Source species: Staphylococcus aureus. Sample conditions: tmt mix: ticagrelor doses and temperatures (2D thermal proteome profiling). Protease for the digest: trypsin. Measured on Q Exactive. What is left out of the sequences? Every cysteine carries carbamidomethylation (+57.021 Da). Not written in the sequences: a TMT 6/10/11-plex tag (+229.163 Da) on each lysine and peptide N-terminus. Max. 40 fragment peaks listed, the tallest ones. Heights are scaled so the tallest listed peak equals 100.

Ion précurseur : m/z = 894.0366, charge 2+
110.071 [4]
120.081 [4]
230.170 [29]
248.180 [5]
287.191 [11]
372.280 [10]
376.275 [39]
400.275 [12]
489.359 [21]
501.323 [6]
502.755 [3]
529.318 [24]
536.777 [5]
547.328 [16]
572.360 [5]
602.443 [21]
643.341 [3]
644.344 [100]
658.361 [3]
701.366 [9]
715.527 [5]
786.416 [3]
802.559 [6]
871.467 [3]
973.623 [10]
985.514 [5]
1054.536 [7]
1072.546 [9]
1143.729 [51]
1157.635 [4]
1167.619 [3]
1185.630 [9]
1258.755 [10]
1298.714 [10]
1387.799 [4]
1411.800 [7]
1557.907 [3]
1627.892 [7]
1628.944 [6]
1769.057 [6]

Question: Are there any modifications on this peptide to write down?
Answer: Yes. Present: deamidation on N4.

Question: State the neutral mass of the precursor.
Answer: The calculation (m/z − 1.00728) × 2 returns 1786.059 Da.

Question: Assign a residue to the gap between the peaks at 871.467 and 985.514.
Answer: The step is 114.047; asparagine (N) has residue mass 114.043 and matches it.

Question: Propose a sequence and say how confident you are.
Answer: GIEN[Deamidated]GIGNSILIK [99%]

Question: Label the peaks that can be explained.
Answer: b4 at 644.344; y9 at 1143.729; y1 at 376.275; intact tag at 230.170; b3 at 529.318; y3 at 602.443; y2 at 489.359; b2 at 400.275; b1 at 287.191; b11 at 1298.714; y10 at 1258.755; a2 at 372.280; y7 at 973.623; b9 at 1072.546; b5 at 701.366; b10 at 1185.630; b12 at 1411.800; b9-H2O at 1054.536; a3 at 501.323; y5 at 802.559; b8 at 985.514; y4 at 715.527; y11 at 1387.799; a10 at 1157.635; b7 at 871.467; b10-H2O at 1167.619